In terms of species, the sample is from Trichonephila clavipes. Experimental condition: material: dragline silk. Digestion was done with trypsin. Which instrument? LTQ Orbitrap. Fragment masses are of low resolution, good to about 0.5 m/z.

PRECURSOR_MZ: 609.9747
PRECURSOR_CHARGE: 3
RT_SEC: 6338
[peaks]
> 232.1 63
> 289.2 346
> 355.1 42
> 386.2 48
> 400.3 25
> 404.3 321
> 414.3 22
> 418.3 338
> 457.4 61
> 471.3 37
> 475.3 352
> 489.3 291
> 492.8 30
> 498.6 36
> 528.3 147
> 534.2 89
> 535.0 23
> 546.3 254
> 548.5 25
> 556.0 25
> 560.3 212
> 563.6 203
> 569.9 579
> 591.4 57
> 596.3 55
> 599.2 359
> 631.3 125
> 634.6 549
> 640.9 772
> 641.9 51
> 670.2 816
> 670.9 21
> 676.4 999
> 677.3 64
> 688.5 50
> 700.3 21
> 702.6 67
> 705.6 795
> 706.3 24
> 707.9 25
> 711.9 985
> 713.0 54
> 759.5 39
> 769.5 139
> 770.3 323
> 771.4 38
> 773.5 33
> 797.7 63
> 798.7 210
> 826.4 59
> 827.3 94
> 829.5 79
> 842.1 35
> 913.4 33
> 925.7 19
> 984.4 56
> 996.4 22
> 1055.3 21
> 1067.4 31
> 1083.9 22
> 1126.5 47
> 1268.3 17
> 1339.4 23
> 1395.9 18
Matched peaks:
| m/z | ion |
|---|---|
| 232.1 | y2 |
| 386.2 | b9++ |
| 400.3 | y4-H2O |
| 418.3 | y4 |
| 457.4 | b11++ |
| 471.3 | y5-H2O |
| 489.3 | y5 |
| 492.8 | b12++ |
| 528.3 | b13++ or a6 |
| 560.3 | y6 |
| 563.6 | b14++ |
| 599.2 | b15++ |
| 631.3 | y7 |
| 634.6 | b16++ |
| 670.2 | b17++ |
| 700.3 | b8 |
| 702.6 | y8 |
| 705.6 | b18++ |
| 773.5 | y9 |
| 798.7 | b20++ |
| 826.4 | y10-H2O |
| 827.3 | b21++ or y10-NH3 |
| 829.5 | y20++ |
| 913.4 | b11 |
| 984.4 | b12 |
| 1126.5 | b14 |
Top hit: LGRGGDSGAAAAAAAAAAADGR
Confidence: 99%
Mods: none
Formula: C72H122N28O28
Calculated monoisotopic mass: 1826.8983 Da
Protein match: Major ampullate spidroin 3B variant 3 (MaSp3B3, A0A8X6WIM3)
Observed mass: 1826.902 Da
Termini: one end was not made by the enzyme
Residues whose order the peaks leave open: L1-G2, R3-G8, A19-D20, G21-R22